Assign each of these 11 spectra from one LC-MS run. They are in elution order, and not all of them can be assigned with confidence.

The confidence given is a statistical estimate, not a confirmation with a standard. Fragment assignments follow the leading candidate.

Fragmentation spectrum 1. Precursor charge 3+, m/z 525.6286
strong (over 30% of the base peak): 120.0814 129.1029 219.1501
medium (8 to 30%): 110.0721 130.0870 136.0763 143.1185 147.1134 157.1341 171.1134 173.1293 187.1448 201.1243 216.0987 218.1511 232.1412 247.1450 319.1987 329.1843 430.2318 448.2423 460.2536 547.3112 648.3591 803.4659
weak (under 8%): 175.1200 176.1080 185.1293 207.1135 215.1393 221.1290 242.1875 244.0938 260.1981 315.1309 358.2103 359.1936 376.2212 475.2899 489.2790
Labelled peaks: no assignments
Matches: not identified

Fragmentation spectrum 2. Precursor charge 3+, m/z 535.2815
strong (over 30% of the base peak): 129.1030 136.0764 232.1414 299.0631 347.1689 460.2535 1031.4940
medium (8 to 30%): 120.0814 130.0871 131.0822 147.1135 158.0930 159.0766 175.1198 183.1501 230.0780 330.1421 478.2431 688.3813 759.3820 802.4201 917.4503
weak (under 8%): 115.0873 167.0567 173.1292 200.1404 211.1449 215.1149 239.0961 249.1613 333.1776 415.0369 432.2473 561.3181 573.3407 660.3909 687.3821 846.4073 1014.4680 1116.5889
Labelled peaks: 175.1198 -> y_1+ | 232.1414 -> y_2+ | 347.1689 -> y_3+ | 460.2535 -> y_4+ | 573.3407 -> y_5+ | 687.3821 -> y_6+ | 159.0766 -> b_2+ | 478.2431 -> b_4+ | 688.3813 -> b_6+ | 802.4201 -> b_7+ | 917.4503 -> b_8+ | 1031.4940 -> b_9+ | 158.0930 -> y_1-NH3+ | 215.1149 -> y_2-NH3+ | 330.1421 -> y_3-NH3+ | 1014.4680 -> b_9-NH3+ | 131.0822 -> a_2+ | 183.1501 -> int PL-CO | 211.1449 -> int PL | 230.0780 -> int ND | 136.0764 -> Y immonium
Matches:
1) ASYRPLNDNIIN(deam)GR (high, 99%)
Formula: C68H110N22O23; Precursor mass error: +7.0 ppm; Intensity explained: 73%

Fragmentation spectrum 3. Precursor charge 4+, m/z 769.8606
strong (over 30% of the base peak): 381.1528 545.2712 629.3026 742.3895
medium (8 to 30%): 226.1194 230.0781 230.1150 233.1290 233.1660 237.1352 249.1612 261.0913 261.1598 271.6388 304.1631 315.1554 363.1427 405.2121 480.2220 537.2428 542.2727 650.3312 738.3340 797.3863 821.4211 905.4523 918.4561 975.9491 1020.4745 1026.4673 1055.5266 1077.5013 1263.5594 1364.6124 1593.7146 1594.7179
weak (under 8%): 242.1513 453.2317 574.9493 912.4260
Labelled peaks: 304.1631 -> y_2+ | 405.2121 -> y_3+ | 542.2727 -> y_4+ | 271.6388 -> y_4++ | 629.3026 -> y_5+ | 315.1554 -> y_5++ | 742.3895 -> y_6+ | 905.4523 -> y_7+ | 453.2317 -> y_7++ | 1020.4745 -> y_8+ | 1077.5013 -> y_9+ | 1263.5594 -> y_11+ | 1364.6124 -> y_12+ | 1593.7146 -> y_14+ | 975.9491 -> y_17++ | 381.1528 -> b_3+ | 480.2220 -> b_4+ | 537.2428 -> b_5+ | 650.3312 -> b_6+ | 912.4260 -> b_8+ | 1026.4673 -> b_9+ | 738.3340 -> y_13-NH3++ | 363.1427 -> b_3-H2O+ | 230.0781 -> int N(deam)N | 230.1150 -> int TQ | 233.1660 -> int LF-CO | 237.1352 -> int HV | 261.1598 -> int LF | 1594.7179 -> y_14+ isotope
Matches:
1) NEHVGLFN(deam)NVDNKTQTGEGDYISHTER picked at isotope +1 (medium, 80%)
2) NEHVGLFNN(deam)VDNKTQTGEGDYISHTER picked at isotope +1 (very low, 5%)

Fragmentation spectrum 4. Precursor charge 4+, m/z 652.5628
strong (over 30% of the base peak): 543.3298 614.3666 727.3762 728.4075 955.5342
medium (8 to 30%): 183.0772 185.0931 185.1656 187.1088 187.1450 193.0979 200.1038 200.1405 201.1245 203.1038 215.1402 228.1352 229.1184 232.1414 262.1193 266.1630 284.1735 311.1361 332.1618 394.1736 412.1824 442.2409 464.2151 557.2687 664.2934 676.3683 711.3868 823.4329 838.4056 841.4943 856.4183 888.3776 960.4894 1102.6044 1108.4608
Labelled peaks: 284.1735 -> y_2+ | 442.2409 -> y_4+ | 557.2687 -> y_5+ | 727.3762 -> y_7+ | 856.4183 -> y_8+ | 266.1630 -> y_2-H2O+ | 838.4056 -> y_8-H2O+ | 183.0772 -> b_2-H2O+ | 311.1361 -> b_3-H2O+ | 412.1824 -> b_4-H2O+
Matches:
1) EAQTLGYAEKDPTMDVEGIDSAHK picked at isotope +2 (low, 60%)

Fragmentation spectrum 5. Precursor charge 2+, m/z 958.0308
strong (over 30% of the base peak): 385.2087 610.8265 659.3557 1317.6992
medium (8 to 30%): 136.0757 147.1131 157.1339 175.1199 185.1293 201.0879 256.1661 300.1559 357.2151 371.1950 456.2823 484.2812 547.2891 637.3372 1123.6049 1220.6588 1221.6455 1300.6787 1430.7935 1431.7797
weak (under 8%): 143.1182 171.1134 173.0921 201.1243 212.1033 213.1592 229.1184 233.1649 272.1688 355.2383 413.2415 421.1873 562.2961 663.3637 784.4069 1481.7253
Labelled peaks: 175.1199 -> y_1+ | 637.3372 -> y_5+ | 784.4069 -> y_6+ | 1123.6049 -> y_9+ | 562.2961 -> y_9++ | 1220.6588 -> y_10+ | 610.8265 -> y_10++ | 1317.6992 -> y_11+ | 659.3557 -> y_11++ | 1430.7935 -> y_12+ | 185.1293 -> b_2+ | 256.1661 -> b_3+ | 385.2087 -> b_4+ | 484.2812 -> b_5+ | 1300.6787 -> y_11-NH3+ | 157.1339 -> a_2+ | 357.2151 -> a_4+ | 456.2823 -> a_5+ | 173.0921 -> int AE-CO | 201.0879 -> int AE | 201.1243 -> int EV-CO | 212.1033 -> int PN | 213.1592 -> int VL | 229.1184 -> int EV | 300.1559 -> int AEV | 413.2415 -> int LAEV | 136.0757 -> Y immonium
Matches:
1) ALAEVLPPPNKFPYTTR picked at isotope +1 (high, 99%)
Formula: C90H140N22O24; Intensity explained: 81%

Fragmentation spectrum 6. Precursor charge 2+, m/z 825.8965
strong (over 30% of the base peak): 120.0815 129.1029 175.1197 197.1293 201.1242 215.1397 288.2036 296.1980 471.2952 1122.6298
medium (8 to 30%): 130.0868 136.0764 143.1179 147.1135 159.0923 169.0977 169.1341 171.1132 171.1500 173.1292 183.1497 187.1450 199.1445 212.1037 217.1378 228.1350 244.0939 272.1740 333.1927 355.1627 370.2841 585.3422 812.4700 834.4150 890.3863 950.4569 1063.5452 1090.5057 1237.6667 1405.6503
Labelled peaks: 175.1197 -> y_1+ | 288.2036 -> y_2+ | 890.3863 -> y_7+ | 1090.5057 -> y_9+ | 1405.6503 -> y_12+ | 217.1378 -> a_2+
Matches:
1) LMDSISLEDENDIR picked at isotope +1 (medium, 75%)

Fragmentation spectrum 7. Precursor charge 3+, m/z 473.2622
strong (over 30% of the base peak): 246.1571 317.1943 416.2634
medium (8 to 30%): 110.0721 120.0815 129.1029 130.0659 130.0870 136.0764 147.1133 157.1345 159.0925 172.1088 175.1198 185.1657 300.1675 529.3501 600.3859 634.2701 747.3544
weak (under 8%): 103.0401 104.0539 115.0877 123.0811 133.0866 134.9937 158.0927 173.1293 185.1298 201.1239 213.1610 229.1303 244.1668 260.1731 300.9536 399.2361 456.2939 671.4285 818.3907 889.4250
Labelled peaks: 260.1731 -> y_2+ | 317.1943 -> y_3+ | 416.2634 -> y_4+ | 529.3501 -> y_5+ | 600.3859 -> y_6+ | 671.4285 -> y_7+ | 634.2701 -> b_6+ | 747.3544 -> b_7+ | 818.3907 -> b_8+ | 889.4250 -> b_9+ | 172.1088 -> y_1-NH3+ | 300.1675 -> y_3-NH3+ | 399.2361 -> y_4-NH3+ | 104.0539 -> M immonium
Matches:
1) KAMMGDIAALVGAR(me) (very low, 30%)

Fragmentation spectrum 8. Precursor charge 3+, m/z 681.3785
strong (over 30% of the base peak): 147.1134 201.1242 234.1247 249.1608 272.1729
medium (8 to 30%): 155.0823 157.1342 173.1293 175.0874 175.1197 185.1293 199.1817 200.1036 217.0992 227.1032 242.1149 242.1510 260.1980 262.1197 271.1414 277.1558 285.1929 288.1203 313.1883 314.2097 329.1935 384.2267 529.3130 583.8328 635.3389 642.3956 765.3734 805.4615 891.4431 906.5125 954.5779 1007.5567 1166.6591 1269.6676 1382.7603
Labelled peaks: 147.1134 -> y_1+ | 260.1980 -> y_2+ | 954.5779 -> y_9+ | 1166.6591 -> y_11+ | 583.8328 -> y_11++ | 1269.6676 -> y_12+ | 635.3389 -> y_12++ | 1382.7603 -> y_13+ | 277.1558 -> b_2+ | 249.1608 -> a_2+ | 200.1036 -> int AGA | 242.1510 -> int LAG | 313.1883 -> int LAGA
Matches:
1) YLAGAIAICPDEAGRAPLIK (fairly high, 90%)
Formula: C92H152N24O26S; Precursor mass error: +5.2 ppm; Intensity explained: 37%

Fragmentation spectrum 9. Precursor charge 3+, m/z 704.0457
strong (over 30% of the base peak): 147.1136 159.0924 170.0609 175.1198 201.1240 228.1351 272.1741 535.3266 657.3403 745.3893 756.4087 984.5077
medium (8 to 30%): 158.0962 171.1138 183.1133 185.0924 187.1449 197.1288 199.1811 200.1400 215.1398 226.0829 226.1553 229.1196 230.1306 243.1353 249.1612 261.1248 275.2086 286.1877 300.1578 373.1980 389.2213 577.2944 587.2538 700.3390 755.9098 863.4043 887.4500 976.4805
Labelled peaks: 147.1136 -> y_1+ | 275.2086 -> y_2+ | 535.3266 -> y_4+ | 755.9098 -> y_12++ | 577.2944 -> y_9-NH3++ | 230.1306 -> a_2+ | 300.1578 -> int ADI | 389.2213 -> int PYK | 587.2538 -> int PKDDM | 159.0924 -> W immonium | 756.4087 -> y_12++ isotope
Matches:
1) WADILPKDDMLYLPYKK picked at isotope +1 (low, 55%)

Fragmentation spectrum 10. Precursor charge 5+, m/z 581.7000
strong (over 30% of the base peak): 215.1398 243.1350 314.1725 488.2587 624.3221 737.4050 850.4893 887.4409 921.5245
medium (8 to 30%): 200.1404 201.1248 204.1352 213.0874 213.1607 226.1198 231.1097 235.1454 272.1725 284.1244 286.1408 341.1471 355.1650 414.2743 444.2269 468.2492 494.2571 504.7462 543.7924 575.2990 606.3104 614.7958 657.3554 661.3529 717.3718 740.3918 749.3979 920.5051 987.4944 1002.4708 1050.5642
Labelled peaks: 661.3529 -> y_5+ | 887.4409 -> y_7+ | 444.2269 -> y_7++ | 1002.4708 -> y_8+ | 286.1408 -> b_3+ | 987.4944 -> b_9+ | 494.2571 -> b_9++ | 543.7924 -> b_10++ | 657.3554 -> b_12++
Matches:
1) GLDIHNLSHVINYSLPQDPESYVHR picked at isotope +1 (fairly high, 85%)
Formula: C129H195N37O40; Intensity explained: 17%

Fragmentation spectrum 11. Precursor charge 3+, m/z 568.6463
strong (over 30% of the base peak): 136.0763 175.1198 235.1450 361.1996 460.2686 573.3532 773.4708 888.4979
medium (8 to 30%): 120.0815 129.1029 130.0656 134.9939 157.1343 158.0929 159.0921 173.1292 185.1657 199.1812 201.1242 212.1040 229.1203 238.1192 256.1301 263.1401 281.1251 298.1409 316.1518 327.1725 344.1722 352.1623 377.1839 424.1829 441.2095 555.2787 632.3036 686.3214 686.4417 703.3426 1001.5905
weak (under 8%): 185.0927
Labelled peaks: 175.1198 -> y_1+ | 361.1996 -> y_2+ | 460.2686 -> y_3+ | 573.3532 -> y_4+ | 686.4417 -> y_5+ | 773.4708 -> y_6+ | 888.4979 -> y_7+ | 1001.5905 -> y_8+ | 263.1401 -> b_2+ | 377.1839 -> b_3+ | 632.3036 -> b_6+ | 703.3426 -> b_7+ | 158.0929 -> y_1-NH3+ | 344.1722 -> y_2-NH3+ | 686.3214 -> b_7-NH3+ | 235.1450 -> a_2+ | 173.1292 -> int SL-CO | 185.0927 -> int PS | 201.1242 -> int SL | 212.1040 -> int NP | 229.1203 -> int IN(deam) | 238.1192 -> int PSA-H2O | 256.1301 -> int PSA | 298.1409 -> int IN(deam)S-H2O | 316.1518 -> int IN(deam)S | 555.2787 -> int PSAAIN(deam) | 136.0763 -> Y immonium | 159.0921 -> W immonium
Matches:
1) YVNPSAAIN(deam)SLLVWR (high, 99%)
Formula: C79H122N20O22; Precursor mass error: +7.5 ppm; Intensity explained: 84%

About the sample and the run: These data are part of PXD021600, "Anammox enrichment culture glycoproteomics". Species in the dataset: Candidatus Kuenenia stuttgartensis and Candidatus Brocadia sapporoensis. Sample conditions: material: enrichment culture biomass. The digest was prepared with trypsin. Mass spectrometer: Q Exactive. Fragmentation method: HCD.